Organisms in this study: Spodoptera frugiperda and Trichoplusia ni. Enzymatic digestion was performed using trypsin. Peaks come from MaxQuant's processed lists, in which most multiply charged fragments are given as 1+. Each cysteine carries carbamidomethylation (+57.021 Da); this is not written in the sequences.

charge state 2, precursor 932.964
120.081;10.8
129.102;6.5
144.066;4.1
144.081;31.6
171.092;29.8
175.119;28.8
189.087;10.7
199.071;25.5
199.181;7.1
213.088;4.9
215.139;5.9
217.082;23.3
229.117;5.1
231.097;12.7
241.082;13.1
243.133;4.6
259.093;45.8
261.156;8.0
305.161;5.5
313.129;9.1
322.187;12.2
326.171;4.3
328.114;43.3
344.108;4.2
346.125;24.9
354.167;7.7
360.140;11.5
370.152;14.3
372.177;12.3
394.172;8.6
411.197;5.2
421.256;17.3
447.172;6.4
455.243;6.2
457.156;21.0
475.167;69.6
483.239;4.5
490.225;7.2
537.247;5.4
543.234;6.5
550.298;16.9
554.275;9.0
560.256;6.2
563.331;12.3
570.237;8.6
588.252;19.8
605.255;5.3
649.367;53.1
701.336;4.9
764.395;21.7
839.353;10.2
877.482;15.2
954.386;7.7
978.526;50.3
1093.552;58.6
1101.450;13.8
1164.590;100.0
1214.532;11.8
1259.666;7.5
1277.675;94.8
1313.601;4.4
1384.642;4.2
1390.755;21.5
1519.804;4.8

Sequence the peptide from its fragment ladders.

A neutral mass of 1863.913 Da follows from the precursor at m/z 932.964 with charge 2+.

We read the y series from the C-terminus, starting from water plus a proton (19.018):
y1 175.119: +156.101 = R
y2 322.187: +147.068 = F
y3 421.256: +99.069 = V
y4 550.298: +129.042 = E
y5 649.367: +99.069 = V
y6 764.395: +115.028 = D
y7 877.482: +113.087 = L/I
y8 978.526: +101.044 = T
y9 1093.552: +115.026 = D
y10 1164.590: +71.038 = A
y11 1277.675: +113.085 = L/I
y12 1390.755: +113.080 = L/I
y13 1519.804: +129.049 = E
From: last y ion; to: whole peptide (MH+); difference: 345.12 = a gap, left open

The b series goes from the N-terminus, and its starting value is a proton (1.007):
b2 217.082: +216.075 = a mass that would fit D + T, or E + S
b3 346.125: +129.043 = E
b4 475.167: +129.042 = E
b5 588.252: +113.085 = L/I
b6 701.336: +113.084 = L/I

Partial sequence: [216.075]EELLADTLDVEVFR. Mass does not tell L from I, so L stands for either.

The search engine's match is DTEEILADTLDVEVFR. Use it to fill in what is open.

216.075 = DT (calculated 216.075)
The whole peptide comes to 1863.910 Da, against 1863.913 measured.

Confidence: confident, 99%
Matched peaks: 175.119 y1 | 322.187 y2 | 421.256 y3 | 550.298 y4 | 649.367 y5 | 764.395 y6 | 877.482 y7 | 978.526 y8 | 1093.552 y9 | 1164.590 y10 | 1277.675 y11 | 1390.755 y12 | 1519.804 y13 | 217.082 b2 | 346.125 b3 | 475.167 b4 | 588.252 b5 | 701.336 b6 | 305.161 y2-NH3 | 1259.666 y11-H2O | 199.071 b2-H2O | 328.114 b3-H2O | 457.156 b4-H2O | 570.237 b5-H2O | 189.087 a2 | 447.172 a4 | 560.256 a5 | 213.088 internal TE-H2O | 215.139 internal TL | 229.117 internal LD | 231.097 internal TE | 241.082 internal EE-H2O | 243.133 internal EI | 259.093 internal EE | 354.167 internal EEI-H2O | 360.140 internal TEE | 372.177 internal EEI | 120.081 immonium F